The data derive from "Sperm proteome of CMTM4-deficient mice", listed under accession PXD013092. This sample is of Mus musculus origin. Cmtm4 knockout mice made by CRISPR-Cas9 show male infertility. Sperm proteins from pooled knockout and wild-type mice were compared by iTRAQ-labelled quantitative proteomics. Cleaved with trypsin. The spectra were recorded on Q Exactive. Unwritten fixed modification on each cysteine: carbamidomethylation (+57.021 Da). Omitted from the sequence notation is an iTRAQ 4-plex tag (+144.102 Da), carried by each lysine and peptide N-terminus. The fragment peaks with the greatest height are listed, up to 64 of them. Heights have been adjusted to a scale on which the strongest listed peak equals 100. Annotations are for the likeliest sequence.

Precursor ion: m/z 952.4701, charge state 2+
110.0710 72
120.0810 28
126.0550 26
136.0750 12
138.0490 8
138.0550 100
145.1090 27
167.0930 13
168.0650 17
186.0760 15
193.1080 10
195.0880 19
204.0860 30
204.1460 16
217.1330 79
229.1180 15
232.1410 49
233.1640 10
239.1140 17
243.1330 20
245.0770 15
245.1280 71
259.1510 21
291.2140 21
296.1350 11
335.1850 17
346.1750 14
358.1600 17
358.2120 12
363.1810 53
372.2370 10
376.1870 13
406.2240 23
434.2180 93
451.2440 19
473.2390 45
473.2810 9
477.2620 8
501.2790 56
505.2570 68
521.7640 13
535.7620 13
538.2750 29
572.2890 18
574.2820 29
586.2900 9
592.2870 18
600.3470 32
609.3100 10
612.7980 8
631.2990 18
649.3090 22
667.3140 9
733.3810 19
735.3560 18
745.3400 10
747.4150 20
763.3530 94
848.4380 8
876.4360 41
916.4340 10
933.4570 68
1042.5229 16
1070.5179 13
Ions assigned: y6 733.38, b1 232.14, b2 363.18, b3 434.22, b4 505.26, b5 592.29, b6 649.31, b7 763.35, b8 876.44, b9 933.46, b10 1070.52, b10++ 535.76, b11++ 586.29, y2-H2O 243.13, y3-H2O 358.16, b5-H2O 574.28, b6-H2O 631.30, b7-H2O 745.34, b9-NH3 916.43, a1 204.15, a2 335.19, a3 406.22, a4 477.26, a7 735.36, a8 848.44, a10 1042.52, int. GH-CO 167.09, int. GH 195.09, int. PF-CO 217.13, int. LD 229.12, int. HT 239.11, int. DE 245.08, int. PF 245.13, int. GHT 296.14, int. TPF 346.18, int. PFL 358.21, int. FLD 376.19, int. PFLD 473.24, immonium H 110.07, immonium F 120.08, tag ion 145.11
Best match: SMAASGNLGHTPFLDEL - very high
Modifications: only the fixed ones; Molecular formula: C80[13C]3H130N21[15N]O27S; Calculated mass: 1902.9267 Da; Error: -0.6 ppm; Explained intensity: 71%; Bonds covered: 11 of 16; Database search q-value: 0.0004; From protein: Cytochrome b-c1 complex subunit 2, mitochondrial (Uqcrc2, Q9DB77); Species: Mus musculus; Measured neutral mass: 1902.926 Da; Stretches of unproven order: P12-L17